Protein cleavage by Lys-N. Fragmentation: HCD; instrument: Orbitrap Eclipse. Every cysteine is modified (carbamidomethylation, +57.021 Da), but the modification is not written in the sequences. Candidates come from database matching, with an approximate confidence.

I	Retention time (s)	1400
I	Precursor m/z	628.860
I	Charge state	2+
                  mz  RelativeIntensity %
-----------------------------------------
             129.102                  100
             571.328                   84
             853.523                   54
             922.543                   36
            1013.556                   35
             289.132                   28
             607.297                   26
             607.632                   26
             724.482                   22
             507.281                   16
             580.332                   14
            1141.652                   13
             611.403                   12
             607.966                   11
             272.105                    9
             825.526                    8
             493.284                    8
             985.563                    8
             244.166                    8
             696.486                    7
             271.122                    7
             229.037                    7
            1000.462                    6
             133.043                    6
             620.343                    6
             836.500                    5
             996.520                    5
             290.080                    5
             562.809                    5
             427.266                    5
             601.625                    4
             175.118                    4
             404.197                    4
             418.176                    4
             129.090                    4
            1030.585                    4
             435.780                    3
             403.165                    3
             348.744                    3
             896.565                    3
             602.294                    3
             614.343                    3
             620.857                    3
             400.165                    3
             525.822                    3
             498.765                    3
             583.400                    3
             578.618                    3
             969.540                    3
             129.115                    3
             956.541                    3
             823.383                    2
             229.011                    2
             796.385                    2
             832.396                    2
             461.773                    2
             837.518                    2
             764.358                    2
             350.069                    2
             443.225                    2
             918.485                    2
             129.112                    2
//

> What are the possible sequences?
KGGRVIIECKP
Match probability: 99%

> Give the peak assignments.
ion	m/z
imm R	129.115
imm C(cam)	133.043
y2	244.166
internal CK	289.132
internal EC	290.080
internal ECK-H2O	400.165
internal IEC	403.165
y3	404.197
internal ECK	418.176
b8^2	427.266
b9-NH3^2	498.765
b9^2	507.281
b10^2	571.328
a6	583.400
b6	611.403
p-NH3^2	620.343
a7	696.486
b7	724.482
a8	825.526
b8-NH3	836.500
b8	853.523
a9	985.563
b9-NH3	996.520
b9	1013.556
b10	1141.652

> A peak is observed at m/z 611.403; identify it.
m/z 611.403 is assigned as b6, that is, the first 6 residues (KGGRVI), charge 1+.

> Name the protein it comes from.
Contactin-1 (CNTN1, Q12860), residues 428 to 438.